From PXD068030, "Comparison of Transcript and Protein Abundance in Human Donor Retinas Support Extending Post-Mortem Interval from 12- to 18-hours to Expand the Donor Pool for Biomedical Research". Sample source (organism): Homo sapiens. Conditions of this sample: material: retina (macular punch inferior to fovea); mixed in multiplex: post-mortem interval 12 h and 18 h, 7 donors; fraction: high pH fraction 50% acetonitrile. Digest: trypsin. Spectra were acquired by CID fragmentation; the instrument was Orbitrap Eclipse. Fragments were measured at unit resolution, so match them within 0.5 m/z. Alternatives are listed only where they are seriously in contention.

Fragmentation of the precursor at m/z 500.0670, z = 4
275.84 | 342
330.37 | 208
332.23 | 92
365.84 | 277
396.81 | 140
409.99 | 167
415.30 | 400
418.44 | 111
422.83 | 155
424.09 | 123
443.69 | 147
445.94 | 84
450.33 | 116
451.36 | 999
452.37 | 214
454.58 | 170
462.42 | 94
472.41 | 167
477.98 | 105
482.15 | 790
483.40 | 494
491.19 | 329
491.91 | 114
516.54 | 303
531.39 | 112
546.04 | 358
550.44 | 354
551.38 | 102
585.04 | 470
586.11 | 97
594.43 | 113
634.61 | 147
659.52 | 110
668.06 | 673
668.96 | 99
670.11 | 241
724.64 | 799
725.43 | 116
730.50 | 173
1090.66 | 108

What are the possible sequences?
[TMTpro]-ILQAVNFPFLVK[TMTpro] (confidence 0.99)

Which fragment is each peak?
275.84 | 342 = y2^2
330.37 | 208 = b3^2
332.23 | 92 = y3^2
365.84 | 277 = ?
396.81 | 140 = ?
409.99 | 167 = ?
415.30 | 400 = ?
418.44 | 111 = b1
422.83 | 155 = ?
424.09 | 123 = ?
443.69 | 147 = ?
445.94 | 84 = ?
450.33 | 116 = ?
451.36 | 999 = y1
452.37 | 214 = y1 isotope
454.58 | 170 = y5^2
462.42 | 94 = ?
472.41 | 167 = b6^2
477.98 | 105 = ?
482.15 | 790 = ?
483.40 | 494 = ?
491.19 | 329 = ?
491.91 | 114 = ?
516.54 | 303 = ?
531.39 | 112 = b2
546.04 | 358 = b7^2
550.44 | 354 = y2
551.38 | 102 = y2 isotope
585.04 | 470 = y7^2
586.11 | 97 = ?
594.43 | 113 = b8^2
634.61 | 147 = y8^2
659.52 | 110 = b3
668.06 | 673 = b9^2
668.96 | 99 = ?
670.11 | 241 = y9^2
724.64 | 799 = b10^2
725.43 | 116 = ?
730.50 | 173 = b4
1090.66 | 108 = b7

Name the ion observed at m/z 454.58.
The ion at m/z 454.58 is y5^2, corresponding to the last 5 residues (PFLVK), charge 2+.

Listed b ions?
b1, b2, b3, b4, b6, b7, b8, b9 and b10.

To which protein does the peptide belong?
cAMP-dependent protein kinase catalytic subunit alpha (PRKACA, P17612), residues 95 to 106.

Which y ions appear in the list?
y1, y2, y3, y5, y7, y8 and y9.